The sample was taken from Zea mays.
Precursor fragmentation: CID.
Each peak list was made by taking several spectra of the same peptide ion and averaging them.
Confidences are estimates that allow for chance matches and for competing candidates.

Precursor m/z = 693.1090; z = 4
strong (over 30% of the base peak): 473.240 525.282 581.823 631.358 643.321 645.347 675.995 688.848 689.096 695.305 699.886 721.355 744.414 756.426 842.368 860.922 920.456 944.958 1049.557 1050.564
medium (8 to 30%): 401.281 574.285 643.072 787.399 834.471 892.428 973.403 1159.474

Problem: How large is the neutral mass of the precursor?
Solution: 2768.407 Da, found by subtracting 1.00728 from the m/z and multiplying the difference by 4.

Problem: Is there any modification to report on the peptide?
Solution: No modifications to list.

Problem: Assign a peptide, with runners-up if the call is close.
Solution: SLNHDQFMEGVLHVLPAHVEDLLR (near certain)

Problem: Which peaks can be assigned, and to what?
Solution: [(401.281, "y3"), (525.282, "y9^2"), (574.285, "b15^3"), (581.823, "y10^2"), (631.358, "y11^2"), (643.072, "y22^4"), (643.321, "y22^4 isotope"), (645.347, "y5"), (675.995, "b18^3"), (688.848, "p-17^4"), (689.096, "p-17^4 isotope"), (695.305, "b6"), (699.886, "y12^2"), (744.414, "y6"), (756.426, "y13^2"), (834.471, "y15^2"), (842.368, "b7"), (860.922, "b15^2"), (944.958, "b17^2"), (973.403, "b8"), (1049.557, "y9"), (1050.564, "y9 isotope"), (1159.474, "b10")]